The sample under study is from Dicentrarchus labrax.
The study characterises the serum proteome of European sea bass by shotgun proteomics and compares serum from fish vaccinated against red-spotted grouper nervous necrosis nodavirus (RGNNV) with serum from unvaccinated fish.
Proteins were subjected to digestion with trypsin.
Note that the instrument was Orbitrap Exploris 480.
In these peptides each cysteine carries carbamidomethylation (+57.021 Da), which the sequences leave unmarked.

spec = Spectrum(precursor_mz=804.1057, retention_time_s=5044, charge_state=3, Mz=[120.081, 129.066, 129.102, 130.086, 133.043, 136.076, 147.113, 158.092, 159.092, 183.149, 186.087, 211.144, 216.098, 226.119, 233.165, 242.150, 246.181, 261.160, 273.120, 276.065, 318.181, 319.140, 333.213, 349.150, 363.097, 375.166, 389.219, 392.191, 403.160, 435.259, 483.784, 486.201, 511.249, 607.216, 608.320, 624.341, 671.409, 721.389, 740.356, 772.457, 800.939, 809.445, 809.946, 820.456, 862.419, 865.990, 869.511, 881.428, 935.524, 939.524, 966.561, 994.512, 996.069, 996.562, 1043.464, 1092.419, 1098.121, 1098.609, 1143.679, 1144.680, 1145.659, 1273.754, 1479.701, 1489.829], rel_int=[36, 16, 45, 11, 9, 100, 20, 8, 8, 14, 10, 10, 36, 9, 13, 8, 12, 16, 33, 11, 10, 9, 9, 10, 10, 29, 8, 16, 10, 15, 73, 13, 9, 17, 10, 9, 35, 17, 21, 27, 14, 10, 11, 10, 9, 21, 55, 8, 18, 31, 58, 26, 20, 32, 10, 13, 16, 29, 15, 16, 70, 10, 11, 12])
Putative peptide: TNGFLFIQTDKPLYTPLQSVK - secure
Modifications: none
Explained intensity: 56%
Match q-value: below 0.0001
Order not shown by the fragments: T1-N2, T9-D10, P12-L13, P16-Q18
Peak annotations:
m/z 120.081: F immonium
m/z 129.102: y1-18
m/z 130.086: y1-17
m/z 136.076: Y immonium
m/z 147.113: y1
m/z 183.149: internal PL-28
m/z 211.144: internal PL
m/z 216.098: b2
m/z 233.165: internal FL-28
m/z 242.150: internal IQ
m/z 246.181: y2
m/z 261.160: internal FL
m/z 273.120: b3
m/z 318.181: internal GFL
m/z 319.140: internal NGF
m/z 333.213: y3
m/z 389.219: internal FIQ
m/z 403.160: b4-17
m/z 671.409: y6
m/z 772.457: y7
m/z 800.939: y14-17^2
m/z 809.445: y14^2
m/z 809.946: y14^2 M+1
m/z 865.990: y15^2
m/z 935.524: y8
m/z 939.524: y16^2
m/z 996.069: y17^2
m/z 996.562: y17^2 M+1
m/z 1098.121: y19^2
m/z 1145.659: y10
m/z 1273.754: y11
m/z 1489.829: y13